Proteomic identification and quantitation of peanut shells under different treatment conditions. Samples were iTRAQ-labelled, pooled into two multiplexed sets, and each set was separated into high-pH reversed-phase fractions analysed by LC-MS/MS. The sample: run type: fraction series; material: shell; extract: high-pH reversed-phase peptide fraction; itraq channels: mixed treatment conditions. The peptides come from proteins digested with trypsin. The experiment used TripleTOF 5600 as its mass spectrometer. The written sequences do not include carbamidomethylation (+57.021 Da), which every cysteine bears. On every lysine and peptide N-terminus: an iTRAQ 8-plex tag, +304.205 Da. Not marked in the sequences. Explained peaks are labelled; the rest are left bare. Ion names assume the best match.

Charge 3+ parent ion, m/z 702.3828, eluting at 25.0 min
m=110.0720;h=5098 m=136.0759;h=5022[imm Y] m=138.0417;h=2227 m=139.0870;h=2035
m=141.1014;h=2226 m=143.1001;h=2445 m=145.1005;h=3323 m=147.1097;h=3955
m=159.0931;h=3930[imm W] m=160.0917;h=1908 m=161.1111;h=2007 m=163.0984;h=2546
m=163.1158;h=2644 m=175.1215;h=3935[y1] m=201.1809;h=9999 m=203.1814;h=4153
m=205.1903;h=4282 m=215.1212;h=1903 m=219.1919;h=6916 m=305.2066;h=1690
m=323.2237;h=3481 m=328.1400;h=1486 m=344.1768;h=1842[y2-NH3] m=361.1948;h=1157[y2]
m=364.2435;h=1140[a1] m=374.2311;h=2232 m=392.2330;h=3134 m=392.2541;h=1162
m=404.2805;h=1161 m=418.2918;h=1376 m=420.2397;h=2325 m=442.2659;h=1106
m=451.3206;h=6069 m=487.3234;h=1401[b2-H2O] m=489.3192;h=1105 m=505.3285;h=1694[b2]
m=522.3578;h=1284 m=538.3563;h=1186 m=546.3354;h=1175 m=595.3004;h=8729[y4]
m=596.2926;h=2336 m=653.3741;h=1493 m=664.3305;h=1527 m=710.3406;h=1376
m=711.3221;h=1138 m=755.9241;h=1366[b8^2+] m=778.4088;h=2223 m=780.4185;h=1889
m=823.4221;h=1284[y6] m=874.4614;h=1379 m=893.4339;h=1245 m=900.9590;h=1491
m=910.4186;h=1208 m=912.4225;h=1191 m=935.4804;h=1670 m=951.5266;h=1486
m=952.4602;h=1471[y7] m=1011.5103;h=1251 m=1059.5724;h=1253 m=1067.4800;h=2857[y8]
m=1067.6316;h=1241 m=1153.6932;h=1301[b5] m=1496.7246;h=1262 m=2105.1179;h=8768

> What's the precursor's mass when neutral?
Neutral mass: 2104.127 Da; formula: (m/z − 1.00728) × 3.

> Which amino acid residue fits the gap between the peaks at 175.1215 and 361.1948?
The difference is 186.0733, which corresponds to tryptophan (W), residue mass 186.0793.

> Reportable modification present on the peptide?
None.

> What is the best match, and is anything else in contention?
SLTKDEIDAYWR - very high, 99%

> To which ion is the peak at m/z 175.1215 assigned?
At m/z 175.1215: y1, corresponding to the last residue (R), charge 1+.

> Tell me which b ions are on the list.
b2, b5 and b8.